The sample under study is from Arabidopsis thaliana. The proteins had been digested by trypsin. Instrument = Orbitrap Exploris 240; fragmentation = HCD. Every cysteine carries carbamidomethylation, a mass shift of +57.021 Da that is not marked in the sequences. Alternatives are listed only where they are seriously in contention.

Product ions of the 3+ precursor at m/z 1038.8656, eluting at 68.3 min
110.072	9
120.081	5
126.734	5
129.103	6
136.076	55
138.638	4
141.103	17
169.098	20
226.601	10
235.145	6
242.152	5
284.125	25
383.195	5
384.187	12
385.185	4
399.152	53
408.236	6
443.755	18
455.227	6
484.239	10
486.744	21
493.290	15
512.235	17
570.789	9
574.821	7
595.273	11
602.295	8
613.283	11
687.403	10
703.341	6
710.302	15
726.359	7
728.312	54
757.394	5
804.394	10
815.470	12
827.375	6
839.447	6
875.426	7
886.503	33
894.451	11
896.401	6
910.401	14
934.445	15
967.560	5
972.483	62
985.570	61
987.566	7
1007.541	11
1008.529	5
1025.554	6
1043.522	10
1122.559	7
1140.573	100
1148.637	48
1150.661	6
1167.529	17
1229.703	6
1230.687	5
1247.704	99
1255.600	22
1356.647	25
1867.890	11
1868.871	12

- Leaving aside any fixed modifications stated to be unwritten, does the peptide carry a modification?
  No reportable modification.

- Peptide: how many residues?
  30 residues in total.

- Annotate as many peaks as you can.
  384.187 y3; 455.227 y4; 602.295 y5; 703.341 y6; 804.394 y7; 875.426 y8; 972.483 y9; 486.744 y9^2+; 1043.522 y10; 1140.573 y11; 570.789 y11^2+; 1255.600 y12; 1356.647 y13; 1867.890 y18; 934.445 y18^2+; 687.403 b7; 815.470 b8; 408.236 b8^2+; 886.503 b9; 443.755 b9^2+; 985.570 b10; 493.290 b10^2+; 1148.637 b11; 574.821 b11^2+; 1247.704 b12; 1122.559 y11-H2O; 726.359 y14-H2O^2+; 169.098 b2-NH3; 235.145 b5-H2O^2+; 967.560 b10-H2O; 1229.703 b12-H2O; 1230.687 b12-NH3; 757.394 b15-NH3^2+; 242.152 internal IQ; 284.125 internal PAD; 383.195 internal VPAD; 399.152 internal PADD; 512.235 internal PADDL; 613.283 internal PADDLT; 110.072 Imm-H; 120.081 Imm-F; 136.076 Imm-Y

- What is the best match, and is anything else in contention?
  KGSITSIQAVYVPADDLTDPAPATTFAHLD (very high, 99%)

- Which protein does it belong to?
  ATP synthase subunit beta, chloroplastic (atpB, P19366), residues 318 to 347.